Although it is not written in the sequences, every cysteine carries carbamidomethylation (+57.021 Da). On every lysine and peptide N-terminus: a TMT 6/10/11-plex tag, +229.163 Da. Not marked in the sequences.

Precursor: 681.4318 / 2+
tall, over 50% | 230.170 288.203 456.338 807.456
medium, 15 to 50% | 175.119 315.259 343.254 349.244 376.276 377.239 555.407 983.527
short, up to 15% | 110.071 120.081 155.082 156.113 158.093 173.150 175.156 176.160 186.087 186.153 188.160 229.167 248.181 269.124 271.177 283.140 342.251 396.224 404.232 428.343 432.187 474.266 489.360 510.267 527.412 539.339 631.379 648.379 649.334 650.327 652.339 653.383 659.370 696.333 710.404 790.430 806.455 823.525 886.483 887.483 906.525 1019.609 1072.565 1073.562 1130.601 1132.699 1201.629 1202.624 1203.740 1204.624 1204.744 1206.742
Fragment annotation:
230.170	intact tag
807.456	y5
456.338	b2
343.254	b1
555.407	b3
376.276	y1
315.259	a1
906.525	y6
527.412	a3
428.343	a2
1019.609	y7
539.339	y2
710.404	y4
269.124	internal-PGN
653.383	y3
790.430	y5-NH3
404.232	y5²⁺
432.187	internal-PGNY
823.525	b6
155.082	internal-PG
Top candidate: LLVPGNYK
Confidence: very high, 99%
Modifications: only the fixed ones | Formula: C59[13C]8H110N12[15N]2O15 | Theoretical neutral mass: 1360.8484 Da | Precursor error: +0.5 ppm | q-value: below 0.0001 | Protein: Carboxypeptidase E (Cpe, P15087) | Protein's organism: Rattus norvegicus | Residues the ladder does not order: none

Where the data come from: Species sampled: Rattus norvegicus. Experimental condition: strain: INS-1E; material: cell lysate; medium: Krebs-Ringer bicarbonate HEPES buffer; multiplexed conditions: high glucose 16.7 mM and low glucose 2.5 mM at 5, 30 and 60 min. Proteins were proteolysed with trypsin. Which instrument? LTQ Orbitrap Elite.